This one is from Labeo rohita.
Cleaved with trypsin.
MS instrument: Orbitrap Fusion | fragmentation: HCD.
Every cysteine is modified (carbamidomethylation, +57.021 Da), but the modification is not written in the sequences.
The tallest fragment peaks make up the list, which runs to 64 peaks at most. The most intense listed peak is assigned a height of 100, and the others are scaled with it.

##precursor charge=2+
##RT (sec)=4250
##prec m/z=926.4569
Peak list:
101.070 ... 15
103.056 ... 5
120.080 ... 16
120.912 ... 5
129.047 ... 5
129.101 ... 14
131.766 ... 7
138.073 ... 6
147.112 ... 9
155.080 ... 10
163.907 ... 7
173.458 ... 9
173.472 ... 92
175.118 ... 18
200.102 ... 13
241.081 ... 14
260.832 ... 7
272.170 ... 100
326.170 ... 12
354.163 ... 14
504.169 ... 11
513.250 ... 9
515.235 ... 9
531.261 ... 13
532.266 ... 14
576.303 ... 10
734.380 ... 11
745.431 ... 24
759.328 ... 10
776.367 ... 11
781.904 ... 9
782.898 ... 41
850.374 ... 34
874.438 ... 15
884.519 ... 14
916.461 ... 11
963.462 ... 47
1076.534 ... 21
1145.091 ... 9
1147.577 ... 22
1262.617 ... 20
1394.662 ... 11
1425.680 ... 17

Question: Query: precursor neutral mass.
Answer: Multiplying (m/z − 1.00728) by 2 gives a neutral mass of 1850.899 Da.

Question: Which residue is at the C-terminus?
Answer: R, arginine.

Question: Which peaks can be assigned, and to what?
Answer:
101.070	imm. Q
175.118	y1
576.303	y6
759.328	b7-NH3
776.367	b7
850.374	y8
963.462	y9
1076.534	y10
1147.577	y11
1262.617	y12
1425.680	y13

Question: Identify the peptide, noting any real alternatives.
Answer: LAQNYDAILNCSGLGSR - 99%

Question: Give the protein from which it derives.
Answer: D-aspartate oxidase (H4Q32_010751, A0ABQ8LTZ8), residues 172 to 188; number of other genes with the same peptide: 1.

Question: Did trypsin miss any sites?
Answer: None present.

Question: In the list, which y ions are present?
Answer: y1, y6, y8, y9, y10, y11, y12 and y13.